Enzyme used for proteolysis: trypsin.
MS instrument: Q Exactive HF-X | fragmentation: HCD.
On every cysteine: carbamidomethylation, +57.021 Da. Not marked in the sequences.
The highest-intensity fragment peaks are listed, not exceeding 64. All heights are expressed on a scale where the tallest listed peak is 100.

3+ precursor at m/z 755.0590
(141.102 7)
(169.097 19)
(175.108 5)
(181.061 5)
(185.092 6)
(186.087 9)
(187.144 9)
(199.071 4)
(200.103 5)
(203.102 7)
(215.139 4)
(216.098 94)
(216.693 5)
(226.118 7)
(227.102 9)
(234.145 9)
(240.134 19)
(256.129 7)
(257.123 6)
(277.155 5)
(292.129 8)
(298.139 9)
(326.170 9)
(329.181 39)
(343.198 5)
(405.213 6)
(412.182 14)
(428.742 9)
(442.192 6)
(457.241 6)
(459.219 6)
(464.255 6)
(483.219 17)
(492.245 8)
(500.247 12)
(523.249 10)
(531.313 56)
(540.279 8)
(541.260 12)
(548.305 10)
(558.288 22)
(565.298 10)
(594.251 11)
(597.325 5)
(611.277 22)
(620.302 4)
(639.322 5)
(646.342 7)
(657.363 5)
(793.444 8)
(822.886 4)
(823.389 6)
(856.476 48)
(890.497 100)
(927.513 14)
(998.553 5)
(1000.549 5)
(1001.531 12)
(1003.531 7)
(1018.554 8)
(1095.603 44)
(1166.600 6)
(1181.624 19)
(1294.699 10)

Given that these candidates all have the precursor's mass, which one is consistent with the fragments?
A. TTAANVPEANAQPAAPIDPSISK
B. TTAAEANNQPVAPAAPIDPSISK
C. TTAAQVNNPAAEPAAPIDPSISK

Answer: A (TTAANVPEANAQPAAPIDPSISK).

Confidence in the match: confident
Annotation:
234.145	y2
531.313	y5
646.342	y6
856.476	y8
428.742	y8(2+)
927.513	y9
998.553	y10
1095.603	y11
548.305	y11(2+)
1294.699	y13
203.102	b2
459.219	b5
558.288	b6
185.092	b2-H2O
256.129	b3-H2O
442.192	b5-NH3
540.279	b6-H2O
541.260	b6-NH3
175.108	a2
240.134	int PAA
257.123	int AAN
298.139	int PEA
326.170	int VPE
412.182	int PEAN
483.219	int PEANA
565.298	int PAAPID
611.277	int PEANAQ